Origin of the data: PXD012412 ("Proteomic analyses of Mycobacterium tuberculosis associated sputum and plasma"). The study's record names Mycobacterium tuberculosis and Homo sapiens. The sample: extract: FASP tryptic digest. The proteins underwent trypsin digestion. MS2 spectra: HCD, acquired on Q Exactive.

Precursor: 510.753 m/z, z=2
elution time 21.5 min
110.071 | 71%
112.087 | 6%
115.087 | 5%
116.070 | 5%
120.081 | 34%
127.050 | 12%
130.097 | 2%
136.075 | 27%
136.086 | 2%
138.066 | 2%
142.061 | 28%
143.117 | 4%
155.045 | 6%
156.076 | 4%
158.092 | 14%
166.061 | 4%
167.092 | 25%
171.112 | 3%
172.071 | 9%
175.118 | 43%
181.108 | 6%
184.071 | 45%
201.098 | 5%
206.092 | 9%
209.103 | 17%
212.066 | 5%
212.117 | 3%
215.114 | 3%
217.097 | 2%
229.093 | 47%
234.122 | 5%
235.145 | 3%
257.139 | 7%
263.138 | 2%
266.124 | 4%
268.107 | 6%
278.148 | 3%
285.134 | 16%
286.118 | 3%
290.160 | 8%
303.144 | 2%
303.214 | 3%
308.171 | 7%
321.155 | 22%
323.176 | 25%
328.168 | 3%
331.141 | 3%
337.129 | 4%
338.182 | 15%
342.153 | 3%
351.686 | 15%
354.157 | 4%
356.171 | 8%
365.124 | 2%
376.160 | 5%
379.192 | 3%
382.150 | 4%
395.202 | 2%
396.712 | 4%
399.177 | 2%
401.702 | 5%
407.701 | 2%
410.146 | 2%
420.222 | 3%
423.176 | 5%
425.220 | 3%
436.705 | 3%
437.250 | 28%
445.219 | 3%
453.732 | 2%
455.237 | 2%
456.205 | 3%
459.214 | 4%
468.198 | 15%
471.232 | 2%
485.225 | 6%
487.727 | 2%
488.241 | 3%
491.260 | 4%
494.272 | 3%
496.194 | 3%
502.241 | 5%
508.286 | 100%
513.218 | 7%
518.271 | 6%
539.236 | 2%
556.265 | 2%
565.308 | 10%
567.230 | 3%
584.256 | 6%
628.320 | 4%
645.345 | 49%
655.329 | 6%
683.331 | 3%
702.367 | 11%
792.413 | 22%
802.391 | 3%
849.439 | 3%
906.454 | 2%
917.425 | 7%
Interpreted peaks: [(175.118, "y1 +R"), (338.182, "y2 +Y"), (437.250, "y3 +V"), (508.286, "y4 +A"), (645.345, "y5 +H"), (323.176, "y5^2"), (792.413, "y6 +F"), (396.712, "y6^2"), (906.454, "y7 +N"), (453.732, "y7^2"), (229.093, "b2 +(cam)-GN"), (376.160, "b3 +F"), (513.218, "b4 +H"), (584.256, "b5 +A"), (683.331, "b6 +V"), (158.092, "y1-17"), (321.155, "y2-17"), (420.222, "y3-17"), (491.260, "y4-17"), (628.320, "y5-17"), (445.219, "y7-17^2"), (212.066, "b2-17"), (496.194, "b4-17"), (567.230, "b5-17"), (201.098, "a2"), (485.225, "a4"), (556.265, "a5"), (655.329, "a6"), (502.241, "p-17^2"), (143.117, "internal-AV-28"), (171.112, "internal-AV"), (181.108, "internal-HA-28"), (209.103, "internal-HA"), (235.145, "internal-VY-28"), (257.139, "internal-FH-28"), (263.138, "internal-VY"), (285.134, "internal-FH"), (308.171, "internal-HAV"), (356.171, "internal-FHA"), (399.177, "internal-NFH"), (455.237, "internal-FHAV"), (471.232, "internal-HAVY"), (110.071, "imm. H"), (112.087, "imm. R-17"), (120.081, "imm. F"), (136.075, "imm. Y")]
Shortlist: {"(cam)-GNFHAVYR": "probable, 90%"}
PTMs: carbamidomethylation on the N-terminus
Formula: C46H65N15O12
Calculated monoisotopic mass: 1019.4937 Da